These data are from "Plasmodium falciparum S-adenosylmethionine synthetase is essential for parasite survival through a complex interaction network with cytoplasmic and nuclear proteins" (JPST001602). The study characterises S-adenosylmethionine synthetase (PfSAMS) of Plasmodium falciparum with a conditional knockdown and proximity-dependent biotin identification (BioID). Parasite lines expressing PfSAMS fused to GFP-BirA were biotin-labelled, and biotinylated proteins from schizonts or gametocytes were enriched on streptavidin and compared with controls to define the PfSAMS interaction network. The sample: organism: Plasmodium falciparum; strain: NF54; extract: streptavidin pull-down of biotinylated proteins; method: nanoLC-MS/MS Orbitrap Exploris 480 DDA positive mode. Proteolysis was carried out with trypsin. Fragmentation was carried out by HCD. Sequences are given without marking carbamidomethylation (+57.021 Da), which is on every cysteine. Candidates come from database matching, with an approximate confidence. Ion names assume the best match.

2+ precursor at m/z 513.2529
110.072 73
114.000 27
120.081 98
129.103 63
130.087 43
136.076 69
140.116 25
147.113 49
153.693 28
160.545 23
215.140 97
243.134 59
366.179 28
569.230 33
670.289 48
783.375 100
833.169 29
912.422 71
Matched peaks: y1 147.113; y5 670.289; y6 783.375; y7 912.422; b2 243.134; y1-H2O 129.103; y1-NH3 130.087; a2 215.140; imm(F) 120.081
Sequence: IELTCFDK 99%
Mods: only the fixed ones
Monoisotopic mass: 1024.4899 Da
Intensity explained: 65%
Bonds covered: 4 of 7
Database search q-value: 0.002
Measured neutral mass: 1024.491 Da